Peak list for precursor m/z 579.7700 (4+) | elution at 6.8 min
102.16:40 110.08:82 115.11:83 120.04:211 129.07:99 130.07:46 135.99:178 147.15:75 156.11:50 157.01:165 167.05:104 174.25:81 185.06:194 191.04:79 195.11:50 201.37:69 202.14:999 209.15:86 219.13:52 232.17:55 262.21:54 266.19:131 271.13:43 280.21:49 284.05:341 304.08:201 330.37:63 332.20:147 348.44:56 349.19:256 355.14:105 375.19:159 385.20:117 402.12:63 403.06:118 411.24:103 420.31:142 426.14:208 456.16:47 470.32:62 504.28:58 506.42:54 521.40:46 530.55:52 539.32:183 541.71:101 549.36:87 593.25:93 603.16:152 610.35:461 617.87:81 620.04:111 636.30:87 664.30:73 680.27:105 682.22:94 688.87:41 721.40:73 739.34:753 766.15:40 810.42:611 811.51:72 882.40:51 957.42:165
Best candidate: QC(cam)IFNYLENGHNQHREEK (highly likely, 90%)
Mods: carbamidomethylation on C2 | Molecular formula: C98H146N32O32S | Monoisotopic mass: 2315.0502 Da | Precursor error: +0.3 ppm | Matched intensity: 13% | Cleavages seen: 5 of 17 | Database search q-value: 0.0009 | Residues whose order the peaks leave open: Q1-I3, N5-G10, N12-E17
Identified fragments: immonium H (110.08) | immonium F (120.04) | y_1-H2O (129.07) | immonium Y (135.99) | y_1 (147.15) | b_2-H2O (271.13) | b_3-NH3 (385.20) | b_3 (402.12) | y_8(2+) (539.32) | b_4 (549.36) | b_11(2+) (688.87)

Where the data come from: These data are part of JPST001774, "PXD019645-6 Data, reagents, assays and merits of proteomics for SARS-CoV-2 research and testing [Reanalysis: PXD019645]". Protein cleavage by trypsin. Spectrometer: Orbitrap Fusion Lumos. Fragments were measured at unit resolution, so match them within 0.5 m/z.